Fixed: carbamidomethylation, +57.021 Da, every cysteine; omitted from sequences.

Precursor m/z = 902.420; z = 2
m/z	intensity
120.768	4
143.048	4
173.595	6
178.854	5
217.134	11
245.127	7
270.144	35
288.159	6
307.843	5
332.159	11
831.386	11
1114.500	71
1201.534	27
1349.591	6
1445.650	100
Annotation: 270.144 [b3-H2O] | 288.159 [b3] | 831.386 [y6] | 1114.500 [y9] | 1201.534 [y10] | 1445.650 [y12]
Proposed peptide: SSLAPFSPADYSGYWR [90%]
Formula: C84H114N20O25 | Theoretical neutral mass: 1802.8264 Da | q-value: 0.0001 | Taxon: Trichoplusia ni | Residues the ladder does not order: S1-L3, P5-F6, P8-D10, Y11-R16

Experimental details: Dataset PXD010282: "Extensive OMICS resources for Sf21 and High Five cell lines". Organisms in this study: Spodoptera frugiperda and Trichoplusia ni. Experimental condition: strain: High Five; material: cells; extract: tryptic peptides, high pH reversed-phase prefractionated; method: MaxQuant Andromeda peak list, HCD FTMS. Proteins were subjected to digestion with trypsin. These are deconvoluted peaks, so an ion of higher charge, the precursor included, can appear at its 1+ m/z.